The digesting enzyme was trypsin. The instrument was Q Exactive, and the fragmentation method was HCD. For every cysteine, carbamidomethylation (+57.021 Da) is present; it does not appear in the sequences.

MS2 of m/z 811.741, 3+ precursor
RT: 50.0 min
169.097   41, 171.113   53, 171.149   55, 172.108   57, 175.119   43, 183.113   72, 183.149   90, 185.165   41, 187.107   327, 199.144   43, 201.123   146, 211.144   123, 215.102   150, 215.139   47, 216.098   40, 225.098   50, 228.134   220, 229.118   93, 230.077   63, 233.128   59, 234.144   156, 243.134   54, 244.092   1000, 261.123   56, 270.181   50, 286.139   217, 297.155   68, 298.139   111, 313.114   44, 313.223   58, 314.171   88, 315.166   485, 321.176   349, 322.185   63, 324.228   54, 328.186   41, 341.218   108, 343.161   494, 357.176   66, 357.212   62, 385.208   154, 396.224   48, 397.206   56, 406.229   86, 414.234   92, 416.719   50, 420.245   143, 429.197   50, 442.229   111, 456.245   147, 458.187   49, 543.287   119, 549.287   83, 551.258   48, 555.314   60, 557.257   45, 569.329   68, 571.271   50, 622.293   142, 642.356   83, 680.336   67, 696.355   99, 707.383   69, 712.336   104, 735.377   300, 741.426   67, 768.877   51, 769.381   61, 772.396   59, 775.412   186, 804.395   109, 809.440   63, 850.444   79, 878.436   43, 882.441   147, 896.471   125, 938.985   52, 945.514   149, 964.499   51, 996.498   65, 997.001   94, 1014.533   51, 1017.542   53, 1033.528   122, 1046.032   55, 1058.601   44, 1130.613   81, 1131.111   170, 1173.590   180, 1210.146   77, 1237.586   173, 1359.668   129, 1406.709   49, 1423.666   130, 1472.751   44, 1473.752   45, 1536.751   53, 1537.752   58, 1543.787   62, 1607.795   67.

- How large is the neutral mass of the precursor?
  The calculation (m/z − 1.00728) × 3 returns 2432.201 Da.

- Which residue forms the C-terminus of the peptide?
  It is lysine (K).

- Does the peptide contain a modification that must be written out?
  Yes. Modification entry: oxidation on M14.

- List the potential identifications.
  GADVVDIGVALWGM(+15.99)HSLFEVSSK
Certainty: 0.99

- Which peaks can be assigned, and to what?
  a3 = 216.098, internal GVA = 228.134, y2 = 234.144, b3 = 244.092, internal IGV = 270.181, internal ADV = 286.139, internal DVV = 314.171, a4 = 315.166, y3 = 321.176, internal VDI = 328.186, internal IGVA = 341.218, b4 = 343.161, internal ADVV = 385.208, a5 = 414.234, y4 = 420.245, internal DVVD = 429.197, b5 = 442.229, y5 = 549.287, b6 = 557.257, y12-64^2 = 680.336, y6 = 696.355, y12^2 = 712.336, y13^2 = 768.877, b15^2 = 769.381, y14-64^2 = 772.396, y14^2 = 804.395, y7 = 809.440, y16-64^2 = 850.444, y16^2 = 882.441, y8 = 896.471, y17^2 = 938.985, y18-64^2 = 964.499, y18^2 = 996.498, y18^2 13C = 997.001, y9 = 1033.528, y19^2 = 1046.032, y11-64 = 1173.590, y11 = 1237.586, y12-64 = 1359.668, y12 = 1423.666, y13-64 = 1472.751, b15-64 = 1473.752, y13 = 1536.751, b15 = 1537.752, y14-64 = 1543.787, y14 = 1607.795

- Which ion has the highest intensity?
  mz=244.092; ion=b3; description=the first 3 residues (GAD), charge 1+

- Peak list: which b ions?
  b3, b4, b5, b6 and b15.

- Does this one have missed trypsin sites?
  Count: 0.